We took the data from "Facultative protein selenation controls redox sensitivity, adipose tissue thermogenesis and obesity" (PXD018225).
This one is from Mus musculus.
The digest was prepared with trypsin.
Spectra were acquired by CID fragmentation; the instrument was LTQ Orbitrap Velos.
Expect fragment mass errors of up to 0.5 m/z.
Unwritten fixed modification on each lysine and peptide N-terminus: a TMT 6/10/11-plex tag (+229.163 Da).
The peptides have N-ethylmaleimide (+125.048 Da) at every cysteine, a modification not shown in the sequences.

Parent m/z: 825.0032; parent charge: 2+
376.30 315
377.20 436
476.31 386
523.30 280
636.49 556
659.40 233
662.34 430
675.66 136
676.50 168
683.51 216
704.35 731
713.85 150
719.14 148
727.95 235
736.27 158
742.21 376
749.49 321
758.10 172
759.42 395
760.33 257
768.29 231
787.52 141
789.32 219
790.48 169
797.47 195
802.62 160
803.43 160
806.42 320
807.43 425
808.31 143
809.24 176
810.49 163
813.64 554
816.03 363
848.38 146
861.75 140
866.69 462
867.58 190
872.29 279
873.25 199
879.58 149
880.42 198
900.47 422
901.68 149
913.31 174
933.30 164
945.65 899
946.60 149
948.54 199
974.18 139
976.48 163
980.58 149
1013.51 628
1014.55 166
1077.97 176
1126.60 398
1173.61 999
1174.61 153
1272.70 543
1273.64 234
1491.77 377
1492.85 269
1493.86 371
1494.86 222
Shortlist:
* FVCPVILFK - secure
Elemental formula: C76[13C]8H131N13[15N]2O16S; Theoretical neutral mass: 1647.9828 Da; Error: +5.5 ppm; Matched intensity: 42%; Protein's organism: Mus musculus; Precursor neutral mass: 1647.992 Da; Residues the ladder does not order: P4-V5
Assignments: [(376.30, "y1"), (377.20, "b1"), (476.31, "b2"), (523.30, "y2"), (636.49, "y3"), (704.35, "b3"), (749.49, "y4"), (816.03, "precursor-18^2"), (900.47, "b5"), (945.65, "y6"), (946.60, "y6 13C"), (1013.51, "b6"), (1014.55, "b6 13C"), (1126.60, "b7"), (1173.61, "y7"), (1174.61, "y7 13C"), (1272.70, "y8")]